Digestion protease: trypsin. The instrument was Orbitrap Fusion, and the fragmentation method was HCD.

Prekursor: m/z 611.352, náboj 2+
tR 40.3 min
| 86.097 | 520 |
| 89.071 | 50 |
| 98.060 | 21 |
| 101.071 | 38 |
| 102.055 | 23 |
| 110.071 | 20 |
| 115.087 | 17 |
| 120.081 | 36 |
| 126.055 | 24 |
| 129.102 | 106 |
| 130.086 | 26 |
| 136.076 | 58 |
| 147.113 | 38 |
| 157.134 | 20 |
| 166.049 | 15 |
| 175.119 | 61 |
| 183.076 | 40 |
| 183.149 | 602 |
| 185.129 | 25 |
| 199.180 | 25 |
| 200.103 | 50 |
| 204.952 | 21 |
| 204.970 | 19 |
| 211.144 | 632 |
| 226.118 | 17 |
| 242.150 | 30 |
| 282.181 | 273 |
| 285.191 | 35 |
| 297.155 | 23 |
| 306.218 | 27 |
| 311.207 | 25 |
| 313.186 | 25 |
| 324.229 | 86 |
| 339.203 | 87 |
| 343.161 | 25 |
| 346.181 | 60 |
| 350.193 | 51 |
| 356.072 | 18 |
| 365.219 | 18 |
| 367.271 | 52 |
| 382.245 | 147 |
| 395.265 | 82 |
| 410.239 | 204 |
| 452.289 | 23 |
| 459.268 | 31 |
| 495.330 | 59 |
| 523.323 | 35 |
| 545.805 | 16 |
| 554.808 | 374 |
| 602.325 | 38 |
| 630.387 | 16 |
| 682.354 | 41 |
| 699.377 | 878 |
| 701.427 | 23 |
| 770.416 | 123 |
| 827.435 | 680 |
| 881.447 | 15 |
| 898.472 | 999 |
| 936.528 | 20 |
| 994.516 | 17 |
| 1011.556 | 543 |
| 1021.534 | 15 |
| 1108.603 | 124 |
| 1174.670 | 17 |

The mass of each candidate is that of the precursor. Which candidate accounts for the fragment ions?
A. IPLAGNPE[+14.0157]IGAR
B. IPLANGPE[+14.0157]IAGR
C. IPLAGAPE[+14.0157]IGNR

Choose C, IPLAGAPE[+14.0157]IGNR. Compare the matched b and y ions: 11 for A, 9 for B and 17 for C.

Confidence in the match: 0.90
Annotated peaks: 86.097 is immonium L/I; 157.134 is int LA-CO; 175.119 is y1; 183.149 is a2; 185.129 is int LA; 200.103 is int AGA; 211.144 is b2; 226.118 is int GAP; 242.150 is int LAG; 282.181 is int PLA; 297.155 is int AGAP; 306.218 is b3-H2O; 313.186 is int LAGA; 324.229 is b3; 339.203 is int PLAG; 346.181 is y3; 350.193 is y6^2; 367.271 is a4; 395.265 is b4; 410.239 is int PLAGA; 452.289 is b5; 459.268 is y4; 495.330 is a6; 523.323 is b6; 545.805 is y11-H2O^2; 554.808 is y11^2; 602.325 is y5; 682.354 is y6-NH3; 699.377 is y6; 770.416 is y7; 827.435 is y8; 881.447 is y9-NH3; 898.472 is y9; 1011.556 is y10; 1108.603 is y11